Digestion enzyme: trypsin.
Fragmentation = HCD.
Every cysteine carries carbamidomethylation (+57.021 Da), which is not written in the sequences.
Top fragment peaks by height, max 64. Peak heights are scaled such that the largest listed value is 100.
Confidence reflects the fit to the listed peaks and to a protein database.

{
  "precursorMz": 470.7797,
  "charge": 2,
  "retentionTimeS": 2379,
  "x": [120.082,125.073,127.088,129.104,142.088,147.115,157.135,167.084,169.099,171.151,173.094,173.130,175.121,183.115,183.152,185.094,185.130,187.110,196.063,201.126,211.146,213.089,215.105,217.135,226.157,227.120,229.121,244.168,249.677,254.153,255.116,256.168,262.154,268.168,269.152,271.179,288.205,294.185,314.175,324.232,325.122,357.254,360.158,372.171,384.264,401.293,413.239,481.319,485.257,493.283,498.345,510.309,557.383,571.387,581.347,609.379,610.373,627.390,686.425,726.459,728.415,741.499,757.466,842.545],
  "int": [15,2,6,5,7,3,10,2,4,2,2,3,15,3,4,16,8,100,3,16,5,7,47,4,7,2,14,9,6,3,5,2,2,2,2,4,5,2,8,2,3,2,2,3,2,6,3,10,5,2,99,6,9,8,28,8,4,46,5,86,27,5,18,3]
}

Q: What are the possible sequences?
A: DVVEPLLR [0.99]

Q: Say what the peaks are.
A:
| m/z | ion |
|---|---|
| 175.121 | y(1) |
| 288.205 | y(2) |
| 401.293 | y(3) |
| 498.345 | y(4) |
| 249.677 | y(4)++ |
| 627.390 | y(5) |
| 726.459 | y(6) |
| 215.105 | b(2) |
| 314.175 | b(3) |
| 271.179 | y(2)-NH3 |
| 384.264 | y(3)-NH3 |
| 481.319 | y(4)-NH3 |
| 609.379 | y(5)-H2O |
| 187.110 | a(2) |
| 183.152 | int(PL-CO) |
| 201.126 | int(VE-CO) |
| 211.146 | int(PL) |
| 229.121 | int(VE) |
| 324.232 | int(PLL) |

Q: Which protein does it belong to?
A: Valine--tRNA ligase (VARS1, P26640), residues 668 to 675.

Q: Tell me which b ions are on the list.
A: b2 and b3.

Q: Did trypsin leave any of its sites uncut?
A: No site was missed.